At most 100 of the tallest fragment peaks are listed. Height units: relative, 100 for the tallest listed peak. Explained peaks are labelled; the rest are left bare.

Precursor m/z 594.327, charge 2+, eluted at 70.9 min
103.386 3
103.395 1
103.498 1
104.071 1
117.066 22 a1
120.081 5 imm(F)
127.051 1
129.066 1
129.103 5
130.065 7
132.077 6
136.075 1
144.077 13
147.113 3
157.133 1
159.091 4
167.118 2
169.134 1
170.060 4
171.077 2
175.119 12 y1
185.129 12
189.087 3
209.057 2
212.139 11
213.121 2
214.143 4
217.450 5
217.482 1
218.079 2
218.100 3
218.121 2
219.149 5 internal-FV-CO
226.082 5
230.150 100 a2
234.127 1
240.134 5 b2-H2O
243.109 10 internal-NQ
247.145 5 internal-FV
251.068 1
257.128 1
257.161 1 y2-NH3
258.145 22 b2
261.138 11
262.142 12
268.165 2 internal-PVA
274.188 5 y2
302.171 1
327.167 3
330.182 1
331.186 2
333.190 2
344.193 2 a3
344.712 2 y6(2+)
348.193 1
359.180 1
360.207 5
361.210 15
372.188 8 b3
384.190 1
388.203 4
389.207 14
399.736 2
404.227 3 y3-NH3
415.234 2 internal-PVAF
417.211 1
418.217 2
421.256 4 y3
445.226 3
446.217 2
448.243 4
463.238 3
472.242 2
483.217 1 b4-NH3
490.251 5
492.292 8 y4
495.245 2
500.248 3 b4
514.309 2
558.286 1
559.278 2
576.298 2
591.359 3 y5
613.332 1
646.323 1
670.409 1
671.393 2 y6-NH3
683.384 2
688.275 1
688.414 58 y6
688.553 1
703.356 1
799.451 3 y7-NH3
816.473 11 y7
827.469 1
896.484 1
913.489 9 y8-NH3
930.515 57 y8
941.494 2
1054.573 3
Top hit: (cam)-SINQPVAFVR
Match confidence: 0.35
Lower-ranked matches: anything else (prob. 0.65)

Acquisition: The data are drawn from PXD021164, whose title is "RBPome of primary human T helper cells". Source species: Homo sapiens. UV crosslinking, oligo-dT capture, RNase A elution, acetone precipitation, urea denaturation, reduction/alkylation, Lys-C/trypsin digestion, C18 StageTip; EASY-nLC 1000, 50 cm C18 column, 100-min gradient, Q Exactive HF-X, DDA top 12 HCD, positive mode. Conditions of this sample: material: induced regulatory CD4+ T cells; treatment: UV crosslinking; extract: oligo-dT RNA interactome capture eluate, RNase treated. Proteins were digested with trypsin. How were the ions fragmented? By HCD.